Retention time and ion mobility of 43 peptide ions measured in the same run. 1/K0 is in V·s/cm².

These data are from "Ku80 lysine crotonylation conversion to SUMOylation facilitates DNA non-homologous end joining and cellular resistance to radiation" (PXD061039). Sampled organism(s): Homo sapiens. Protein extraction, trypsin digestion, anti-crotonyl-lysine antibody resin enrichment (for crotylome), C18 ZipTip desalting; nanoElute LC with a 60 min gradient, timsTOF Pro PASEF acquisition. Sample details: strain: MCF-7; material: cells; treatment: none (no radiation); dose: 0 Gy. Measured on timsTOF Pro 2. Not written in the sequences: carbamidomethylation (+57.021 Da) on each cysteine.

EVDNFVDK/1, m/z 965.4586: 12.1 min, 1/K0 1.203
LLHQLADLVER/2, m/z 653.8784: 40.4 min, 1/K0 0.987
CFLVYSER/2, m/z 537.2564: 28.0 min, 1/K0 0.871
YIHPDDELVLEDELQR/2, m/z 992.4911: 47.8 min, 1/K0 1.183
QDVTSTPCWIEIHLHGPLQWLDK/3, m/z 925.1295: 76.1 min, 1/K0 0.973
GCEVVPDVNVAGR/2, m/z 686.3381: 28.8 min, 1/K0 0.973
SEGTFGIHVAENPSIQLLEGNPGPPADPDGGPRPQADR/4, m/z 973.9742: 56.8 min, 1/K0 0.926
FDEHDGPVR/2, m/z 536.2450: 6.4 min, 1/K0 0.840
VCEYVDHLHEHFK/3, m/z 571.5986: 13.5 min, 1/K0 0.840
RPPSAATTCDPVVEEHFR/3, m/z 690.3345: 18.3 min, 1/K0 0.949
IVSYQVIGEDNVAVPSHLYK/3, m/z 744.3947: 48.6 min, 1/K0 1.001
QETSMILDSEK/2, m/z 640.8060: 18.9 min, 1/K0 0.987
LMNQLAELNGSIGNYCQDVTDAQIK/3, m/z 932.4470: 64.9 min, 1/K0 1.044
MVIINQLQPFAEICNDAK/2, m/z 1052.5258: 72.1 min, 1/K0 1.215
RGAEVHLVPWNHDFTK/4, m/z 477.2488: 27.0 min, 1/K0 0.845
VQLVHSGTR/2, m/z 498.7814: 0.3 min, 1/K0 0.871
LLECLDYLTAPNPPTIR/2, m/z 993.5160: 68.2 min, 1/K0 1.170
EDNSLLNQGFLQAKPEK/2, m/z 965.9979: 39.7 min, 1/K0 1.151
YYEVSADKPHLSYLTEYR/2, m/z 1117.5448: 35.7 min, 1/K0 1.258
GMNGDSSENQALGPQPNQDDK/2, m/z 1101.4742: 11.7 min, 1/K0 1.171
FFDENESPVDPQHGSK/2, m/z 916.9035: 22.2 min, 1/K0 1.125
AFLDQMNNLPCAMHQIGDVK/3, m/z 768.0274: 61.4 min, 1/K0 1.001
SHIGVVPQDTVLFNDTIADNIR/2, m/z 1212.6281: 62.6 min, 1/K0 1.299
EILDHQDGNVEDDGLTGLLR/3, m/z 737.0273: 54.4 min, 1/K0 0.907
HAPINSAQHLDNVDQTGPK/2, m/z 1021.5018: 9.1 min, 1/K0 1.172
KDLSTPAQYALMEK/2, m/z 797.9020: 27.8 min, 1/K0 1.060
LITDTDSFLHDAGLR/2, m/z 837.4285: 52.8 min, 1/K0 1.120
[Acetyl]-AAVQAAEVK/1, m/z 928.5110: 18.7 min, 1/K0 1.062
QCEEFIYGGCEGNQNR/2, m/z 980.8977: 22.1 min, 1/K0 1.116
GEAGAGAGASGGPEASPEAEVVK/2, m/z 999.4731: 18.6 min, 1/K0 1.137
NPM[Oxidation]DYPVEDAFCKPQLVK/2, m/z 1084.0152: 42.3 min, 1/K0 1.239
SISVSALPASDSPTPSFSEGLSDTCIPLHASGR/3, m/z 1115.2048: 63.5 min, 1/K0 1.085
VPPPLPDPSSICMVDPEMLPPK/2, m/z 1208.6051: 76.0 min, 1/K0 1.292
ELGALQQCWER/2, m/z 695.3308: 33.7 min, 1/K0 0.980
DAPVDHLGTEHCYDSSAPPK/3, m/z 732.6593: 16.4 min, 1/K0 0.990
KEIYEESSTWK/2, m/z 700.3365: 13.0 min, 1/K0 0.979
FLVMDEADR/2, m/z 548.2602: 30.5 min, 1/K0 0.888
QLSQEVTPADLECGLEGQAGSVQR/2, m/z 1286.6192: 52.2 min, 1/K0 1.292
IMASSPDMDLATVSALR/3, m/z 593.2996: 56.6 min, 1/K0 0.895
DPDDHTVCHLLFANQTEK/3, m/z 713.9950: 35.0 min, 1/K0 0.910
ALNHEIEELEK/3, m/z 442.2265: 19.8 min, 1/K0 0.783
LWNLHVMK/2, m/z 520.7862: 30.2 min, 1/K0 0.891
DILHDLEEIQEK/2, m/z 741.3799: 58.8 min, 1/K0 1.037